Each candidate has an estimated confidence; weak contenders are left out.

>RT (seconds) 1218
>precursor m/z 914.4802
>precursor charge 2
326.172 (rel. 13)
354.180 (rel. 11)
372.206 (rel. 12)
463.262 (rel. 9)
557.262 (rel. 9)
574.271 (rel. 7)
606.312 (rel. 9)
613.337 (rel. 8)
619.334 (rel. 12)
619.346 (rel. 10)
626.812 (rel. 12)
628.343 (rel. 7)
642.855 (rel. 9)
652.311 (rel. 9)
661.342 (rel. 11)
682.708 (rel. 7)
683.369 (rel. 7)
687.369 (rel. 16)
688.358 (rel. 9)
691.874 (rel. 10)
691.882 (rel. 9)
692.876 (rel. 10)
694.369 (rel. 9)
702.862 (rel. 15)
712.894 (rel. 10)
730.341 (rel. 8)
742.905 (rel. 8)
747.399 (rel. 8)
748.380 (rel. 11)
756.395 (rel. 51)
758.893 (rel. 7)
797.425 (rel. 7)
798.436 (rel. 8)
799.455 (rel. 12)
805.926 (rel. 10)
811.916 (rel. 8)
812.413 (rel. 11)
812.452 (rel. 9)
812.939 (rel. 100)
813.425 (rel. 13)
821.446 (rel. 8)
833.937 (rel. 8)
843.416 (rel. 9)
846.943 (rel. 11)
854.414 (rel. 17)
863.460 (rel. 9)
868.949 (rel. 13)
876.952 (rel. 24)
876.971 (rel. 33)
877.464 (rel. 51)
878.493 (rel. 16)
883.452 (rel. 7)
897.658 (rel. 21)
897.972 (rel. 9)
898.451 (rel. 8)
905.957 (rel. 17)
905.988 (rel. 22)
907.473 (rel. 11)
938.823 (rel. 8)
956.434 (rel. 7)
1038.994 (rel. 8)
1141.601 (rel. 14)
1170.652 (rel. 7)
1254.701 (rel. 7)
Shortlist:
1. AELQESARQKLQELQG [probable]
Monoisotopic mass: 1826.9486 Da; Precursor error: -1.5 ppm; Share of listed intensity explained: 35%; Bond coverage: 7 of 15; Source protein: Apolipoprotein A-I (Apoa1, Q00623); Organism: Mus musculus; Residues the ladder does not order: A1-S6, A7-K10
Peak labels: 687.369 -> y6, 1170.652 -> y10, 1141.601 -> b10, 1254.701 -> b11, 691.874 -> b12++, 756.395 -> b13++, 812.939 -> b14++, 876.971 -> b15++, 557.262 -> y5-NH3, 798.436 -> y7-NH3, 463.262 -> y8-H2O++, 805.926 -> y14-NH3++, 619.334 -> b11-NH3++, 683.369 -> b12-NH3++, 747.399 -> b13-H2O++

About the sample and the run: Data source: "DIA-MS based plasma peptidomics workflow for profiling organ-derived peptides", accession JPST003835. The sample was obtained from Mus musculus. Digestion protocol: none (no protease). Spectra from timsTOF HT.